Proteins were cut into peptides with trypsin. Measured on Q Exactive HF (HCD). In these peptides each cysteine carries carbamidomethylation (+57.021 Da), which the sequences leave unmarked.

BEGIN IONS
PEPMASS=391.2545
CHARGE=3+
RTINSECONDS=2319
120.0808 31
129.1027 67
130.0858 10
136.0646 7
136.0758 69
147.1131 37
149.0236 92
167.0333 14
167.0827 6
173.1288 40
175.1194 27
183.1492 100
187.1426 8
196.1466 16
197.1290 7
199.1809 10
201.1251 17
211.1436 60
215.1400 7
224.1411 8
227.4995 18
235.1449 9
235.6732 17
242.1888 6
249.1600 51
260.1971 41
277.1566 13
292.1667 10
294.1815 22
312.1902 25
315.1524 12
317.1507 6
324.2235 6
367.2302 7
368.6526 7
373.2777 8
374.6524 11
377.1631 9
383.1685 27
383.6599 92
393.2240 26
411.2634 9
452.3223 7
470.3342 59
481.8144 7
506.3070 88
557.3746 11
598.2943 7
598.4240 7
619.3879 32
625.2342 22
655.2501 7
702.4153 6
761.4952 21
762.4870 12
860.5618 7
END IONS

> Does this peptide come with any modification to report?
No modifications to list.

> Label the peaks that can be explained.
ion	m/z
y1 +K	147.1131
y2 +I	260.1971
y3 +I	373.2777
y3²⁺	187.1426
y4 +P	470.3342
y4²⁺	235.6732
y5 +K	598.4240
y6 +Y	761.4952
y7 +V	860.5618
b2 +PI	211.1436
b3 +T	312.1902
b4 +V	411.2634
b6 +YK	702.4153
y1-H2O	129.1027
y1-NH3	130.0858
y2-H2O	242.1888
y4-H2O	452.3223
b3-H2O	294.1815
a2	183.1492
imm Y	136.0758

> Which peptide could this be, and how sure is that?
PITVYKPIIK
Confidence: 99%

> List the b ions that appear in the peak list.
b2, b3, b4 and b6.

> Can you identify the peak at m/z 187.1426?
The peak at m/z 187.1426 is y3²⁺: the last 3 residues (IIK), charge 2+.